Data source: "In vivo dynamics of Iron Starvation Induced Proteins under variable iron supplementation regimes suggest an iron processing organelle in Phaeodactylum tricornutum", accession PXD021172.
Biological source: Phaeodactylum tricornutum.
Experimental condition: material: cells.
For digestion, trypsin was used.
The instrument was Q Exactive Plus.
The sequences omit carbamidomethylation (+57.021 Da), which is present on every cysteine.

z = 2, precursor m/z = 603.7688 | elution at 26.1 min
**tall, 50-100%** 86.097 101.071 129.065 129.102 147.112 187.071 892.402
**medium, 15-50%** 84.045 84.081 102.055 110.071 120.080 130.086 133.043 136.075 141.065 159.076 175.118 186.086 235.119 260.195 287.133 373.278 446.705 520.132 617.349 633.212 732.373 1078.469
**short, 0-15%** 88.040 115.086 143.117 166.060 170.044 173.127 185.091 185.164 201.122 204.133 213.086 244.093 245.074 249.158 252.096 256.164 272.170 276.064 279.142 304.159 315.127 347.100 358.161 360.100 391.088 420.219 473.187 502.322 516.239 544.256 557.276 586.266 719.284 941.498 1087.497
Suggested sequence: GAGECDDELIK
Chance of being right: 0.99
Molecular formula: C48H79N13O21S
Calculated mass: 1205.5234 Da
Backbone bonds with an ion: 9 of 10
Protein match: Clathrin heavy chain (CHC, B7G4Y3)
Protein positions: 911-921
Taxon: Phaeodactylum tricornutum
Observed mass: 1205.523 Da
Marked peaks:
147.112: y1
260.195: y2
373.278: y3
502.322: y4
617.349: y5
732.373: y6
892.402: y7
446.705: y7^2
1078.469: y9
129.065: b2
186.086: b3
315.127: b4
129.102: y1-H2O
130.086: y1-NH3
101.071: a2
287.133: a4
159.076: int GE-CO
187.071: int GE
245.074: int DE
276.064: int CD
347.100: int GEC
358.161: int DEL
360.100: int DDE
391.088: int CDD
473.187: int DDEL
520.132: int ECDD
84.045: Imm-E-H2O
84.081: Imm-K-NH3
86.097: Imm-L/I
88.040: Imm-D
102.055: Imm-E
133.043: Imm-C(cam)